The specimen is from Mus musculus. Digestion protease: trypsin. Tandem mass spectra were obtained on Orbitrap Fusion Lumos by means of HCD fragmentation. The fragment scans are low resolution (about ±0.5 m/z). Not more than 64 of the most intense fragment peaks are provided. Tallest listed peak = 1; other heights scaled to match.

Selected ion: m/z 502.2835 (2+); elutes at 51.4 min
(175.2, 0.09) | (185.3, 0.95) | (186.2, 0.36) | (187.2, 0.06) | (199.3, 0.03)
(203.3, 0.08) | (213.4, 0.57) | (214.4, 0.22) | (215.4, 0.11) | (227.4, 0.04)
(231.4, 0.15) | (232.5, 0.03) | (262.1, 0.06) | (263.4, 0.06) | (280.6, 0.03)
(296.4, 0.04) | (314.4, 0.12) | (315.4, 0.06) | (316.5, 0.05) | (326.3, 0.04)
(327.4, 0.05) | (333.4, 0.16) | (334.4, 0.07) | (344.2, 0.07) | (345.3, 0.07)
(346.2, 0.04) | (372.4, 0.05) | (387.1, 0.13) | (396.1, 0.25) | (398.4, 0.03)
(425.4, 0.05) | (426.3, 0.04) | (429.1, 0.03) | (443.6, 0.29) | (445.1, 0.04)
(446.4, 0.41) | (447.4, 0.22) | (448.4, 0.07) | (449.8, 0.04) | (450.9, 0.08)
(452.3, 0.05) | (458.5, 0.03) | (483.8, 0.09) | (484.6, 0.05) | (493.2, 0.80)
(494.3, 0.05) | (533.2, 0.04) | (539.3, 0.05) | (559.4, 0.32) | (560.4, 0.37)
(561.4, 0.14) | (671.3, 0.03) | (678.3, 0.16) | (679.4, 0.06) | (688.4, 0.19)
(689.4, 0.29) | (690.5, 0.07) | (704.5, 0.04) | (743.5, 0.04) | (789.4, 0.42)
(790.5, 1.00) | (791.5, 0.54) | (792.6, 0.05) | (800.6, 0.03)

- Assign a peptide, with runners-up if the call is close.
  NVTKDIWK (0.99)

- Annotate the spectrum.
  y2 at 333.4; y6^2 at 396.1; b4-H2O at 425.4; b4 at 443.6; y3 at 446.4; parent-H2O^2 at 493.2; y5 at 689.4; y5+i at 690.5; y6 at 790.5; y6+i at 791.5

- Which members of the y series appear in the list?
  y2, y3, y5 and y6.

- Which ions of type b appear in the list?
  b4.